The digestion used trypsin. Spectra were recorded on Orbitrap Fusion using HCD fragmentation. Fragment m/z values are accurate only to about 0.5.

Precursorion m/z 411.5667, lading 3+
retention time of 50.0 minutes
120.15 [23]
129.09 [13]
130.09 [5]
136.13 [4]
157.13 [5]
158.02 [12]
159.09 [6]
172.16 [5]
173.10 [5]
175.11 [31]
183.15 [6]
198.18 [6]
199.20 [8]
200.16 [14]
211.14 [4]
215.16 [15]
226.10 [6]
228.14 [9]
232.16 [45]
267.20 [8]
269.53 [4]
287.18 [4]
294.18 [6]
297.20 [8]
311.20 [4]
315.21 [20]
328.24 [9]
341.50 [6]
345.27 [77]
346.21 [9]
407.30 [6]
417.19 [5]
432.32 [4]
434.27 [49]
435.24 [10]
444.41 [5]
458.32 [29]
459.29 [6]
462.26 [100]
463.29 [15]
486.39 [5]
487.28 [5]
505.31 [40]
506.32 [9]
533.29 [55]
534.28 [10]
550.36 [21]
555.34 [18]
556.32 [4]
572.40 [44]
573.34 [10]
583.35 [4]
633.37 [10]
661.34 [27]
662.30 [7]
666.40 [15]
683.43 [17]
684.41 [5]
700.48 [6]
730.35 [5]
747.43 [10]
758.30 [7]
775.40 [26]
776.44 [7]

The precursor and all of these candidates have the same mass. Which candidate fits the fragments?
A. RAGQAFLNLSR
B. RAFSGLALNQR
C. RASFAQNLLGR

The answer is C.

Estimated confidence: 0.99
Interpreted peaks:
ion	m/z
immonium F	120.15
a1	129.09
y1-H2O	157.13
b3++ or y1-NH3	158.02
y1	175.11
a2	200.16
b2-NH3	211.14
y2-NH3	215.16
b2	228.14
y2	232.16
b5++	267.20
b3-H2O	297.20
b3	315.21
y3-NH3	328.24
y3	345.27
a4	434.27
y4	458.32
y4 isotope	459.29
b4	462.26
b4 isotope	463.29
b5	533.29
b5 isotope	534.28
y5-NH3	555.34
y5-NH3 isotope	556.32
y5	572.40
y5 isotope	573.34
b6	661.34
b6 isotope	662.30
y6-NH3	683.43
y6-NH3 isotope	684.41
y6	700.48
b7	775.40
b7 isotope	776.44